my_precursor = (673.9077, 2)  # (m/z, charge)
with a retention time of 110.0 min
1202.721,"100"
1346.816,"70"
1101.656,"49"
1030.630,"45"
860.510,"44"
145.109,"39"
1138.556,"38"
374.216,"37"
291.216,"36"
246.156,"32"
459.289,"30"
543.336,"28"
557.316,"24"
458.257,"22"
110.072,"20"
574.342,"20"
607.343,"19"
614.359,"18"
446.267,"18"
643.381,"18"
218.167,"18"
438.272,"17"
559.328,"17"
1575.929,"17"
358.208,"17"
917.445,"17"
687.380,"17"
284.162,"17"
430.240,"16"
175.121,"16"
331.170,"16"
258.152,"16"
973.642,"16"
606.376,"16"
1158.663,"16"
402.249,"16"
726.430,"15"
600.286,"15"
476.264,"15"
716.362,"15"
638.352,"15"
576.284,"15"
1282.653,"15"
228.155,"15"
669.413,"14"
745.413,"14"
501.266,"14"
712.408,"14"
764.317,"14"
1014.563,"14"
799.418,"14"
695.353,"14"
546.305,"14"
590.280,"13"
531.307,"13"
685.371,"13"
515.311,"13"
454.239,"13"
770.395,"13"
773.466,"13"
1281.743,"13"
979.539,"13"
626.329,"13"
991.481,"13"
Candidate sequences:
1. (+144.10)-TAGLSLTLALSR (99%)
Share of listed intensity explained: 31%
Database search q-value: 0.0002
From protein: Dihydrolipoamide acetyltransferase component of pyruvate dehydrogenase complex (DN052_00385, A0A2W1KQM0)
Position in protein: 253-264
Protein's organism: Acidithiobacillus ferrooxidans
Precursor neutral mass: 1345.801 Da
Peaks accounted for:
ion	m/z
whole tag	145.11
y1	175.12
b1	246.16
y3-NH3	358.21
b3	374.22
y4	446.27
b5	574.34
y6-NH3	643.38
b6-H2O	669.41
y8	860.51
y10	1030.63
y11	1101.66
p	1346.82

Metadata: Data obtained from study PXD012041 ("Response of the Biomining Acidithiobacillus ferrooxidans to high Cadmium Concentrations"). In terms of species, the sample is from Acidithiobacillus ferrooxidans ATCC 53993. Experimental condition: strain: ATCC 53993; material: cells; itraq mix: control (114), adapted to 100 mM CdSO4 (115), 60 min shock in 75 mM CdSO4 (116). For digestion, trypsin was used. Recorded on TripleTOF 5600.